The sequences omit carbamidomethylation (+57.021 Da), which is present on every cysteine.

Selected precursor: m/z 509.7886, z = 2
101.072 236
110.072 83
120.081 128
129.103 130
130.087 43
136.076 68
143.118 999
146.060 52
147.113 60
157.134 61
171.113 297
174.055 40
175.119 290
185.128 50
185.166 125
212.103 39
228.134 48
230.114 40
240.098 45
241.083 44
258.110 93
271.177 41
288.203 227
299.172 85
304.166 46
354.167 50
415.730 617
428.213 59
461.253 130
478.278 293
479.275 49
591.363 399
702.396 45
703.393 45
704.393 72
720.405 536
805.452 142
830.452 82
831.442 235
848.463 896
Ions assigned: 101.07 -> imm(Q), 143.12 -> a2, 171.11 -> b2, 175.12 -> y1, 228.13 -> internal VQ, 230.11 -> internal QE-CO, 240.10 -> internal QE-H2O, 258.11 -> internal QE, 271.18 -> a3, 288.20 -> y2, 299.17 -> b3, 304.17 -> internal LW(kyn), 415.73 -> y6-H2O++, 428.21 -> b4, 461.25 -> y3-NH3, 478.28 -> y3, 591.36 -> y4, 702.40 -> y5-H2O, 720.41 -> y5, 830.45 -> y6-H2O, 831.44 -> y6-NH3, 848.46 -> y6
Proposed peptide: AVQELW(kyn)LR
Probability: 90%
Intensity explained: 82%
Protein: Enoyl-CoA delta isomerase 1, mitochondrial (ECI1, P42126)
Residues the ladder does not order: A1-V2

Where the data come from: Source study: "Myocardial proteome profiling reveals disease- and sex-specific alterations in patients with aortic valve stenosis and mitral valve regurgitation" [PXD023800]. Sample source (organism): Homo sapiens. The protease here was trypsin. Ion dissociation was performed by HCD.